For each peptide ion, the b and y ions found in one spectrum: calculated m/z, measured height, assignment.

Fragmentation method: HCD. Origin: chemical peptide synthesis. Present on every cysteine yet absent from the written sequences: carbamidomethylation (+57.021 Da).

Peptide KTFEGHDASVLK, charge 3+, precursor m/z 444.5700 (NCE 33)
147.113 <100> [y1]
230.150 <4> [b2]
260.197 <49> [y2]
350.674 <5> [b6(2+)]
359.265 <7> [y3]
385.214 <16> [y7(2+)]
408.188 <30> [b7(2+)]
413.725 <25> [y8(2+)]
443.706 <30> [b8(2+)]
446.297 <16> [y4]
487.222 <32> [b9(2+)]
517.334 <26> [y5]
536.757 <2> [b10(2+)]
551.780 <26> [y10(2+)]
563.282 <7> [b5]
593.299 <7> [b11(2+)]
602.304 <25> [y11(2+)]
632.361 <44> [y6]
700.341 <4> [b6]
769.420 <12> [y7]
815.368 <5> [b7]
826.442 <33> [y8]
886.405 <2> [b8]
955.484 <37> [y9]
973.437 <14> [b9]
1072.506 <5> [b10]

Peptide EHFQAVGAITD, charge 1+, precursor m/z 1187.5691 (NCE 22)
613.273 <19> [b5]
712.341 <57> [b6]
769.363 <15> [b7]
840.400 <52> [b8]
953.484 <100> [b9]
1054.532 <22> [b10]

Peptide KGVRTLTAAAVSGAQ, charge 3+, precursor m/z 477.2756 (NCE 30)
147.076 <100> [y1]
218.114 <15> [y2]
275.135 <3> [y3]
285.192 <1> [b3]
362.167 <3> [y4]
378.740 <1> [b7(2+)]
414.259 <5> [b8(2+)]
449.777 <34> [b9(2+)]
485.296 <93> [b10(2+)]
534.830 <26> [b11(2+)]
578.346 <7> [b12(2+)]
606.857 <16> [b13(2+)]
642.375 <6> [b14(2+)]
655.425 <1> [b6]
756.473 <1> [b7]
827.510 <2> [b8]
898.547 <7> [b9]
969.584 <20> [b10]
1068.652 <2> [b11]

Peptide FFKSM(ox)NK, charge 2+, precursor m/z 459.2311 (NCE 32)
147.113 <63> [y1]
261.156 <15> [y2]
295.144 <12> [b2]
312.163 <24> [y5(2+)]
385.697 <39> [y6(2+)]
408.191 <15> [y3]
423.239 <4> [b3]
495.223 <92> [y4]
623.318 <100> [y5]
770.387 <43> [y6]